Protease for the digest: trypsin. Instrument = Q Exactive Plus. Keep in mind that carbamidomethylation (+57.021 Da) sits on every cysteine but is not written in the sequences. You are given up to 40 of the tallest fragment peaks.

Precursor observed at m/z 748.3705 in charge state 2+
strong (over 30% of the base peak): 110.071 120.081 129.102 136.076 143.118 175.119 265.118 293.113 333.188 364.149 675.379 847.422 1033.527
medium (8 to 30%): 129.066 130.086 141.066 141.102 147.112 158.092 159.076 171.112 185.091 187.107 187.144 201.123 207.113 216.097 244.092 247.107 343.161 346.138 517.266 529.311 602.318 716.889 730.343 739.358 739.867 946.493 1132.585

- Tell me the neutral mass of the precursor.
  1494.726 Da, found by subtracting 1.00728 from the m/z and multiplying the difference by 2.

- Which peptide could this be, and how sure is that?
  EYAVSVGDKVDASR, probability 99%

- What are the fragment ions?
  136.076 imm. Y, 141.066 int. AS-18, 143.118 int. AV-28, 158.092 y1-17, 159.076 int. AS, 171.112 int. AV, 175.119 y1, 187.107 int. VS, 265.118 a2, 293.113 b2, 333.188 y3, 346.138 b3-18, 364.149 b3, 517.266 y10^2, 602.318 y12^2, 675.379 y6, 739.358 p-18^2, 739.867 p-17^2, 847.422 y8, 946.493 y9, 1033.527 y10, 1132.585 y11

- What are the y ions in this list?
  y1, y3, y6, y8, y9, y10, y11 and y12.